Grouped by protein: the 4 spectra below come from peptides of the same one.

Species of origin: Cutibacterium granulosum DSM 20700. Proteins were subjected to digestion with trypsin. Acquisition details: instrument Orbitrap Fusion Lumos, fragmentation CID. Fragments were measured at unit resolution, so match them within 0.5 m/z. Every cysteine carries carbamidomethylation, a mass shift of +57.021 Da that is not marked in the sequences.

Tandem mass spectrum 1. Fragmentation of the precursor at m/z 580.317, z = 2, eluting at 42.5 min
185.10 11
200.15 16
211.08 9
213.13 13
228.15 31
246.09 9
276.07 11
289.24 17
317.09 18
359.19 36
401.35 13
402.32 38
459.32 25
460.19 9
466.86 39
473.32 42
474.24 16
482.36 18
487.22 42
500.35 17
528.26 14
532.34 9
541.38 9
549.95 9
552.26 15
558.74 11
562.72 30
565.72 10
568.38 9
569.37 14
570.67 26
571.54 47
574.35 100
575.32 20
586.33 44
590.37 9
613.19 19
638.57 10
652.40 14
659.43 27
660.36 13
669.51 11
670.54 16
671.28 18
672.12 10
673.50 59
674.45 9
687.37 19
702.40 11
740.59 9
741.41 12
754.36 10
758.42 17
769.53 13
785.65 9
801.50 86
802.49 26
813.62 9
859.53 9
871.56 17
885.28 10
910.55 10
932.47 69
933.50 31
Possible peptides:
1. NLMQVTALNR	99%
Annotation:
185.10 11 none
200.15 16 a2
211.08 9 b2-NH3
213.13 13 none
228.15 31 b2
246.09 9 none
276.07 11 none
289.24 17 y2
317.09 18 none
359.19 36 b3
401.35 13 y7++
402.32 38 y3
459.32 25 a4
460.19 9 none
466.86 39 y8++
473.32 42 y4
474.24 16 y4 iso1
482.36 18 none
487.22 42 b4
500.35 17 none
528.26 14 none
532.34 9 none
541.38 9 none
549.95 9 none
552.26 15 none
558.74 11 none
562.72 30 none
565.72 10 none
568.38 9 b5-H2O
569.37 14 none
570.67 26 none
571.54 47 precursor-H2O++
574.35 100 y5
575.32 20 y5 iso1
586.33 44 b5
590.37 9 none
613.19 19 none
638.57 10 none
652.40 14 none
659.43 27 none
660.36 13 none
669.51 11 none
670.54 16 none
671.28 18 none
672.12 10 none
673.50 59 y6
674.45 9 y6 iso1
687.37 19 b6
702.40 11 none
740.59 9 none
741.41 12 b7-NH3
754.36 10 none
758.42 17 b7
769.53 13 none
785.65 9 none
801.50 86 y7
802.49 26 y7 iso1
813.62 9 none
859.53 9 none
871.56 17 b8
885.28 10 none
910.55 10 none
932.47 69 y8
933.50 31 y8 iso1

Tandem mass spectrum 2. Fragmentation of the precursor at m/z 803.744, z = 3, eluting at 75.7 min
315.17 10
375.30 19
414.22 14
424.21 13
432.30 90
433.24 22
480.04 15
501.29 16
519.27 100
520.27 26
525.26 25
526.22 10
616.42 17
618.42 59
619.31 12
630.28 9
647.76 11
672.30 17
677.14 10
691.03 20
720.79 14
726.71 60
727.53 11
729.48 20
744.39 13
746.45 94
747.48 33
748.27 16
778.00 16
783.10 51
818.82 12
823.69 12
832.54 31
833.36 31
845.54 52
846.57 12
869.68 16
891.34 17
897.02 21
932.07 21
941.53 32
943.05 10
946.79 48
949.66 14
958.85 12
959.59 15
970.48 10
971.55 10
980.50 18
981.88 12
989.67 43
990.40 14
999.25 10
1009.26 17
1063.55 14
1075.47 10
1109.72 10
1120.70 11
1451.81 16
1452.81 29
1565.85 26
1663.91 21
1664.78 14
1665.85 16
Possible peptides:
1. [Gln->pyro-Glu]-QADNLFANLSAHDALVQVSGSLR	99%
Annotation:
315.17 10 none
375.30 19 y3
414.22 14 none
424.21 13 none
432.30 90 y4
433.24 22 y4 iso1
480.04 15 y9++
501.29 16 y5-H2O
519.27 100 y5
520.27 26 y5 iso1
525.26 25 b5
526.22 10 b5 iso1
616.42 17 none
618.42 59 y6
619.31 12 y6 iso1
630.28 9 none
647.76 11 none
672.30 17 b6
677.14 10 y13++
691.03 20 b13++
720.79 14 y14++
726.71 60 b14++
727.53 11 none
729.48 20 y7-NH3
744.39 13 none
746.45 94 y7
747.48 33 y7 iso1
748.27 16 none
778.00 16 none
783.10 51 b15++
818.82 12 none
823.69 12 b16-H2O++
832.54 31 b16++
833.36 31 none
845.54 52 y8
846.57 12 y8 iso1
869.68 16 y17++
891.34 17 none
897.02 21 none
932.07 21 none
941.53 32 none
943.05 10 y18++
946.79 48 none
949.66 14 none
958.85 12 none
959.59 15 none
970.48 10 b9
971.55 10 none
980.50 18 b19-H2O++
981.88 12 none
989.67 43 b19++
990.40 14 none
999.25 10 none
1009.26 17 b20-H2O++
1063.55 14 none
1075.47 10 none
1109.72 10 none
1120.70 11 none
1451.81 16 b14
1452.81 29 none
1565.85 26 none
1663.91 21 b16
1664.78 14 b16 iso1
1665.85 16 none

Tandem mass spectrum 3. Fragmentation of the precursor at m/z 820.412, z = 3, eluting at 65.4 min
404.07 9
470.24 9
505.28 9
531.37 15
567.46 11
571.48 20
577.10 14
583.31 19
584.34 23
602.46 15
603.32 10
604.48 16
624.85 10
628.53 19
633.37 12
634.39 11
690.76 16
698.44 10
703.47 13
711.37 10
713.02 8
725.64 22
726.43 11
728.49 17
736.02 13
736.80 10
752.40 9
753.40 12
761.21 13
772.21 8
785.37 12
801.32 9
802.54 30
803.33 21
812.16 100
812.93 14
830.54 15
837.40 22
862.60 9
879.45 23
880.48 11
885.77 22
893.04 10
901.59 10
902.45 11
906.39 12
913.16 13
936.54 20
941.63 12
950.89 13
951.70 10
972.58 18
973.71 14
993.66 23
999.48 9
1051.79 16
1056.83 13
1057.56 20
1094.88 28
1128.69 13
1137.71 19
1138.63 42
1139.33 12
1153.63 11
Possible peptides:
1. GQSSNDTFPTAMHIAVVTAINER	90%
Annotation:
404.07 9 none
470.24 9 none
505.28 9 none
531.37 15 y4
567.46 11 none
571.48 20 none
577.10 14 none
583.31 19 none
584.34 23 y5-H2O
602.46 15 y5
603.32 10 none
604.48 16 none
624.85 10 none
628.53 19 none
633.37 12 none
634.39 11 none
690.76 16 none
698.44 10 none
703.47 13 y6
711.37 10 none
713.02 8 y13++
725.64 22 none
726.43 11 none
728.49 17 none
736.02 13 none
736.80 10 none
752.40 9 none
753.40 12 none
761.21 13 none
772.21 8 none
785.37 12 none
801.32 9 none
802.54 30 y7
803.33 21 none
812.16 100 y15++
812.93 14 none
830.54 15 none
837.40 22 b8
862.60 9 none
879.45 23 none
880.48 11 none
885.77 22 y16++
893.04 10 none
901.59 10 y8
902.45 11 none
906.39 12 none
913.16 13 none
936.54 20 none
941.63 12 none
950.89 13 none
951.70 10 none
972.58 18 y9
973.71 14 y9 iso1
993.66 23 y18++
999.48 9 none
1051.79 16 none
1056.83 13 none
1057.56 20 none
1094.88 28 none
1128.69 13 none
1137.71 19 y21++
1138.63 42 none
1139.33 12 none
1153.63 11 none

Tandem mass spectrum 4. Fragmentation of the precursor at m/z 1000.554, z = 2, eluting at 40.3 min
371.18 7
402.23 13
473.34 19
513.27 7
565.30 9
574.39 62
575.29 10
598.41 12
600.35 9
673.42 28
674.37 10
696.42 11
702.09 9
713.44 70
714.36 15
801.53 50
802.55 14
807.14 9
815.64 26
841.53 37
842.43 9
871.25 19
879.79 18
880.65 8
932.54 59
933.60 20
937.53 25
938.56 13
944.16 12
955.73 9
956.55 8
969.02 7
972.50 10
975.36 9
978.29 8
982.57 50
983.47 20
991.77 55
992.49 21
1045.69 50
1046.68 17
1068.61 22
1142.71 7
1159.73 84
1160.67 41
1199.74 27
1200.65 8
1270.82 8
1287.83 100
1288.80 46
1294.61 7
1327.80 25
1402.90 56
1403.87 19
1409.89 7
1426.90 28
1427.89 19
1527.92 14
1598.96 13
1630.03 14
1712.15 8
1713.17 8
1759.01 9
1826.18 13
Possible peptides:
1. IKENLDKNLMQVTALNR	99%
Annotation:
371.18 7 b3
402.23 13 y3
473.34 19 y4
513.27 7 none
565.30 9 none
574.39 62 y5
575.29 10 y5 iso1
598.41 12 b5
600.35 9 b10++
673.42 28 y6
674.37 10 y6 iso1
696.42 11 b6-NH3
702.09 9 y12++
713.44 70 b6
714.36 15 b6 iso1
801.53 50 y7
802.55 14 y7 iso1
807.14 9 none
815.64 26 y14++
841.53 37 b7
842.43 9 b7 iso1
871.25 19 y15-H2O++
879.79 18 none
880.65 8 none
932.54 59 y8
933.60 20 y8 iso1
937.53 25 b8-H2O
938.56 13 none
944.16 12 y16++
955.73 9 b8
956.55 8 none
969.02 7 none
972.50 10 none
975.36 9 none
978.29 8 none
982.57 50 none
983.47 20 none
991.77 55 precursor-H2O++
992.49 21 none
1045.69 50 y9
1046.68 17 y9 iso1
1068.61 22 b9
1142.71 7 y10-NH3
1159.73 84 y10
1160.67 41 y10 iso1
1199.74 27 b10
1200.65 8 b10 iso1
1270.82 8 y11-NH3
1287.83 100 y11
1288.80 46 y11 iso1
1294.61 7 none
1327.80 25 b11
1402.90 56 y12
1403.87 19 y12 iso1
1409.89 7 b12-NH3
1426.90 28 b12
1427.89 19 b12 iso1
1527.92 14 b13
1598.96 13 b14
1630.03 14 y14
1712.15 8 b15
1713.17 8 b15 iso1
1759.01 9 y15
1826.18 13 b16

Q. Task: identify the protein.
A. Fumarate hydratase class II (fumC, U1FE75).

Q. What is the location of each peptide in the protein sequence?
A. GQSSNDTFPTAMHIAVVTAINER (139-161), QADNLFANLSAHDALVQVSGSLR (262-284), IKENLDKNLMQVTALNR (400-416), NLMQVTALNR (407-416).

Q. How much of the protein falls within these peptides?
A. 13% of the sequence (63 out of 469 residues).